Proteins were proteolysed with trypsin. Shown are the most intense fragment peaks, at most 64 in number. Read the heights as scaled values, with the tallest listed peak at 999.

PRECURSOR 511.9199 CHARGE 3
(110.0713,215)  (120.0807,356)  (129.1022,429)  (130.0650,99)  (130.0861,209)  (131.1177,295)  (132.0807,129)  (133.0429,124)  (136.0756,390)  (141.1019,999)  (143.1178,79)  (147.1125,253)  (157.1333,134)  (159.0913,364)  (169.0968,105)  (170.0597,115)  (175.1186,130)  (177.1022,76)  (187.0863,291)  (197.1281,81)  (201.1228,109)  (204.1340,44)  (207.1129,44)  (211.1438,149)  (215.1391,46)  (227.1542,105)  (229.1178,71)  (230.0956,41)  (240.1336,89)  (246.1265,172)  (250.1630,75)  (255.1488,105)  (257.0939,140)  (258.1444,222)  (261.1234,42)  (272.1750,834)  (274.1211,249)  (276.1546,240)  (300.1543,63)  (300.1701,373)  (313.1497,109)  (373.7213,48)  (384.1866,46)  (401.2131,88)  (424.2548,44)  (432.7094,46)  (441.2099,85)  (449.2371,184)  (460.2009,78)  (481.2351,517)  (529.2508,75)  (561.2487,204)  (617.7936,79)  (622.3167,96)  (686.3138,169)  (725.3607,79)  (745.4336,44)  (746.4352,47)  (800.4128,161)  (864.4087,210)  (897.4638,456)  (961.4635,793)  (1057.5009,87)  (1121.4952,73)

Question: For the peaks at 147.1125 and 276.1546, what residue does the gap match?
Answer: The residue mass of glutamate (E) is 129.0426, which matches the gap of 129.0421.

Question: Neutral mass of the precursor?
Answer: The calculation (m/z − 1.00728) × 3 returns 1532.738 Da.

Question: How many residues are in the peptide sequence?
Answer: A total of 12 residues.

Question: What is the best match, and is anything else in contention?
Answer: LWIC(cam)PPTKM(ox)DEK (99%)

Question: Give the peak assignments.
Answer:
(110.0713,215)[n/a]  (120.0807,356)[n/a]  (129.1022,429)[y1-H2O]  (130.0650,99)[n/a]  (130.0861,209)[y1-NH3]  (131.1177,295)[n/a]  (132.0807,129)[n/a]  (133.0429,124)[imm. C(cam)]  (136.0756,390)[n/a]  (141.1019,999)[n/a]  (143.1178,79)[n/a]  (147.1125,253)[y1]  (157.1333,134)[n/a]  (159.0913,364)[imm. W]  (169.0968,105)[n/a]  (170.0597,115)[n/a]  (175.1186,130)[n/a]  (177.1022,76)[n/a]  (187.0863,291)[y3-H2O++]  (197.1281,81)[n/a]  (201.1228,109)[n/a]  (204.1340,44)[n/a]  (207.1129,44)[n/a]  (211.1438,149)[n/a]  (215.1391,46)[n/a]  (227.1542,105)[n/a]  (229.1178,71)[n/a]  (230.0956,41)[n/a]  (240.1336,89)[n/a]  (246.1265,172)[n/a]  (250.1630,75)[n/a]  (255.1488,105)[n/a]  (257.0939,140)[n/a]  (258.1444,222)[y2-H2O]  (261.1234,42)[n/a]  (272.1750,834)[a2]  (274.1211,249)[n/a]  (276.1546,240)[y2]  (300.1543,63)[n/a]  (300.1701,373)[b2]  (313.1497,109)[n/a]  (373.7213,48)[n/a]  (384.1866,46)[y6++]  (401.2131,88)[n/a]  (424.2548,44)[int PPTK]  (432.7094,46)[y7++]  (441.2099,85)[n/a]  (449.2371,184)[y8-CH4SO++]  (460.2009,78)[int WIC(cam)]  (481.2351,517)[y8++]  (529.2508,75)[y9-CH4SO++]  (561.2487,204)[y9++]  (617.7936,79)[y10++]  (622.3167,96)[n/a]  (686.3138,169)[int PPTKM(ox)D]  (725.3607,79)[n/a]  (745.4336,44)[n/a]  (746.4352,47)[n/a]  (800.4128,161)[y7-CH4SO]  (864.4087,210)[y7]  (897.4638,456)[y8-CH4SO]  (961.4635,793)[y8]  (1057.5009,87)[y9-CH4SO]  (1121.4952,73)[y9]

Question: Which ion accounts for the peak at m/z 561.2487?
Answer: It is y9++ at m/z 561.2487: the last 9 residues (CPPTKMDEK), charge 2+.

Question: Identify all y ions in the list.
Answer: y1, y2, y6, y7, y8, y9 and y10.

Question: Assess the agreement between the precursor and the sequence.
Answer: The error is +0.7 ppm relative to the theoretical m/z of 511.9195.